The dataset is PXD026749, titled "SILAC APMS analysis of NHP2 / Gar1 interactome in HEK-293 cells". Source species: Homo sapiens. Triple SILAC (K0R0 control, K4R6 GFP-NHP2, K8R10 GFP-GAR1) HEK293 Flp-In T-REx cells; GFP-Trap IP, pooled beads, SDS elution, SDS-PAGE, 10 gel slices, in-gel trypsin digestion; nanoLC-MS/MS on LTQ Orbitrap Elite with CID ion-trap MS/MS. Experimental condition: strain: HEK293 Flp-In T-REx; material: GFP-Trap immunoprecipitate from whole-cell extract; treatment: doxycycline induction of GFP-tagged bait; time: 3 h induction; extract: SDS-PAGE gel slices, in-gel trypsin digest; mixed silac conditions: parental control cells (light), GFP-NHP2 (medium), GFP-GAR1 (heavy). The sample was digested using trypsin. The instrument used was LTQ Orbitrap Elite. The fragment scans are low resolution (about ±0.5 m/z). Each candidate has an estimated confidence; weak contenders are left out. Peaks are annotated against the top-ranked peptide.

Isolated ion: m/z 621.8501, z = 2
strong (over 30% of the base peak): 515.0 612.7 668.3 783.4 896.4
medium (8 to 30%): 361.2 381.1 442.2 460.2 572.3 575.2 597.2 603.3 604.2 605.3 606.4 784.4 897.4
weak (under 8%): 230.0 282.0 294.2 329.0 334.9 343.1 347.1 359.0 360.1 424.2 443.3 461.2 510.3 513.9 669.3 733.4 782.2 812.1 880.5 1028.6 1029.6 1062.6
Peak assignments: y2 (294.2) | b3-H2O (329.0) | b3 (347.1) | y3 (381.1) | b4-H2O (442.2) | b4 (460.2) | b4 iso1 (461.2) | y4 (510.3) | y9(2+) (515.0) | y10(2+) (572.3) | b5 (575.2) | y5 (597.2) | p-H2O(2+) (612.7) | y6 (668.3) | y6 iso1 (669.3) | b7 (733.4) | y7 (783.4) | y7 iso1 (784.4) | y8 (896.4) | y8 iso1 (897.4) | y9 (1028.6) | b10 (1062.6)
Top hit: VDK(+4)LDASESLR(+6), almost certain, 99%
Modifications: a SILAC label on K3 and a heavy SILAC label on R11; Molecular formula: C45[13C]6H85[2H]4N15O20; Precursor mass error: -0.3 ppm; Bond coverage: 10 of 10; Protein: Clathrin heavy chain 1 (CLTC, Q00610); Location: 1610-1620; Taxon: Homo sapiens; Order not fixed by the main ion series: none